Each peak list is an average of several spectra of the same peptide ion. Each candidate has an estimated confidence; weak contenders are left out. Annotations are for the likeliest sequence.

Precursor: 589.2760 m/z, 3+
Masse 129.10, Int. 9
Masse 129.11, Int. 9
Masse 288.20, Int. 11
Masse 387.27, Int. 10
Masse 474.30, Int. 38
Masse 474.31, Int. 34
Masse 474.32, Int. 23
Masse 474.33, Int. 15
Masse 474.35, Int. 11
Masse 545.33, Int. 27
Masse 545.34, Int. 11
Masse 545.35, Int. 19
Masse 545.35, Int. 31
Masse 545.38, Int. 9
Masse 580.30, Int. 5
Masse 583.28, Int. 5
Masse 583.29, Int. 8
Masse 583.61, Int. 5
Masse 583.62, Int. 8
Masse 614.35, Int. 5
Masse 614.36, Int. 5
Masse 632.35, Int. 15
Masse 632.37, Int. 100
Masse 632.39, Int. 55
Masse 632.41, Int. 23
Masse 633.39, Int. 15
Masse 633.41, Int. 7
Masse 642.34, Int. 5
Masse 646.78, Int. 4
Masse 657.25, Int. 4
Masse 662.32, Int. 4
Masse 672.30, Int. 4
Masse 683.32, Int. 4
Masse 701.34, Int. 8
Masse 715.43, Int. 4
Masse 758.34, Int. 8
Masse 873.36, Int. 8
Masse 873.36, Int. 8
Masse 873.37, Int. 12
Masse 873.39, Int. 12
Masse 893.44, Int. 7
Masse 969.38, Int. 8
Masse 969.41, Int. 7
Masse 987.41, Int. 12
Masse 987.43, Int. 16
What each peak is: 288.20 [y2]; 387.27 [y3]; 474.30 [y4]; 545.34 [y5]; 632.37 [y6]; 893.44 [y9]; 662.32 [y15^2]; 701.34 [b9]; 758.34 [b10]; 873.37 [b11]; 987.41 [b13]; 646.78 [b16^2]; 614.36 [y6-H2O]; 683.32 [b9-H2O]; 969.41 [b13-H2O]; 583.28 [parent-H2O^3]; 583.61 [parent-NH3^3]; 583.62 [parent-H2O^3 isotope]
Suggested sequence: GKEGASGGGGDGGM(ox)SASVIR (prob. 99%)
Modified residues: oxidation on M14; Chemical formula: C68H116N24O29S; Calculated monoisotopic mass: 1764.8061 Da; Cleavages seen: 10 of 19

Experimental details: Origin (species): Zea mays. Precursors were fragmented using CID.